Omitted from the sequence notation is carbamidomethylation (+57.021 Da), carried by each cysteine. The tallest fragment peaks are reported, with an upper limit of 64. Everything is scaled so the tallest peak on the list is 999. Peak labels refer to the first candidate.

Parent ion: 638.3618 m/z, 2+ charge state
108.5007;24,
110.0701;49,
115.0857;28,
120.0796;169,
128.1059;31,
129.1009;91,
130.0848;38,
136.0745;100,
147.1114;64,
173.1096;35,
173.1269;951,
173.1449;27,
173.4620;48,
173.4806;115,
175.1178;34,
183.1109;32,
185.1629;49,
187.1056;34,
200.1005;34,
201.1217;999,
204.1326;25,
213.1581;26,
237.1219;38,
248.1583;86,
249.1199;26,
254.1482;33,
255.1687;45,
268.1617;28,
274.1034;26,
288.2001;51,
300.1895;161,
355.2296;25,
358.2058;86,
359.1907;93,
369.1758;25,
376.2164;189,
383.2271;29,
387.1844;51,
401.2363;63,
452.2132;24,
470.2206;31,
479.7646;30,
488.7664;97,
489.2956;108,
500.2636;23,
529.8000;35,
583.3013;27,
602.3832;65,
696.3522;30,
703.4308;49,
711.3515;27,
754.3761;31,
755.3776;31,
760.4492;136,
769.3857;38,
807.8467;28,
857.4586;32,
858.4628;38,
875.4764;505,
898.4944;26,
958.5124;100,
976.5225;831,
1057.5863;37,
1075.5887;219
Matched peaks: 129.1009 (y1-18) | 130.0848 (y1-17) | 147.1114 (y1) | 173.1269 (a2) | 183.1109 (b2-18) | 185.1629 (int LV-28) | 201.1217 (b2) | 213.1581 (int LV) | 248.1583 (y2) | 274.1034 (int TN(deam)G) | 300.1895 (b3) | 355.2296 (int LIQ) | 358.2058 (y3-18) | 359.1907 (y3-17) | 376.2164 (y3) | 383.2271 (b4-18) | 387.1844 (int N(deam)GTL) | 401.2363 (b4) | 479.7646 (y9-18^2) | 488.7664 (y9^2) | 489.2956 (y4) | 602.3832 (y5) | 703.4308 (y6) | 760.4492 (y7) | 857.4586 (y8-18) | 875.4764 (y8) | 958.5124 (y9-18) | 976.5225 (y9) | 1057.5863 (y10-18) | 1075.5887 (y10)
Putative peptide: SLVTN(deam)GTLIQTK
ID confidence: near certain
Molecular formula: C55H98N14O20
Mass error: +0.7 ppm
Share of listed intensity explained: 79%
Measured neutral mass: 1274.709 Da
Order not shown by the fragments: S1-L2

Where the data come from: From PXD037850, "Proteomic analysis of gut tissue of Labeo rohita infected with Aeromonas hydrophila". The sample was prepared from Labeo rohita. Conditions of this sample: material: intestine tissue; treatment: vehicle (PBS injection); time: 48 hours post infection. The proteins underwent trypsin digestion. Instrument: Orbitrap Fusion, HCD.